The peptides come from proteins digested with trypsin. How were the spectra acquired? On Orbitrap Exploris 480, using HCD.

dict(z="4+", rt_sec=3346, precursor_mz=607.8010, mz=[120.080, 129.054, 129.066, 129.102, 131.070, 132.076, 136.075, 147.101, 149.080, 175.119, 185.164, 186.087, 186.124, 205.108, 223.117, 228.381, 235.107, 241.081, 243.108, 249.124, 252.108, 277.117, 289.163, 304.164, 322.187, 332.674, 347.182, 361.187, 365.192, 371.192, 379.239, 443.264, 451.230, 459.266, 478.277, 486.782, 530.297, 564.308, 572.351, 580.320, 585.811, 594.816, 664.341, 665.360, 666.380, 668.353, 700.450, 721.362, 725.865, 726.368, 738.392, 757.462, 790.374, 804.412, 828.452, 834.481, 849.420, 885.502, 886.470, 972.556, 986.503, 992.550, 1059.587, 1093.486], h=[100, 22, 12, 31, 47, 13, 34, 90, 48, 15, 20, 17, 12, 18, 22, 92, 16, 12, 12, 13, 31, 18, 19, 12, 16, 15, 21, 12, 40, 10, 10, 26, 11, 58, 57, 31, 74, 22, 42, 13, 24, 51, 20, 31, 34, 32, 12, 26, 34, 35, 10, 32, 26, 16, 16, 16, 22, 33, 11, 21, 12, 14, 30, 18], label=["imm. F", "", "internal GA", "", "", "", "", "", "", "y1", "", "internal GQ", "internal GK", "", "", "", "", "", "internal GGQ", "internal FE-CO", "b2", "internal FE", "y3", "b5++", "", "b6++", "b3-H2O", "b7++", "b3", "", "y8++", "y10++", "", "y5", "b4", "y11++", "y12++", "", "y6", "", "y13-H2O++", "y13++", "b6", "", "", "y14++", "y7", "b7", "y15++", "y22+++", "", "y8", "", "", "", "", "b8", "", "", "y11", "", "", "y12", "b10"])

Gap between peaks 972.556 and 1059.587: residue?
Observed 87.031, residue mass 87.032, matched to serine (S).

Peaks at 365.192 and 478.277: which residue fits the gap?
That is a gap of 113.085, so it matches leucine or isoleucine (L/I) (residue mass 113.084).

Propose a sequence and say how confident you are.
- HNLLEGGQEDFESSGAGKIGLGGR, very high

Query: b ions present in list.
b2, b3, b4, b5, b6, b7, b8 and b10.

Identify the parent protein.
Keratin, type I cytoskeletal 9 (KRT9, P35527, Homo sapiens), residues 455 to 478.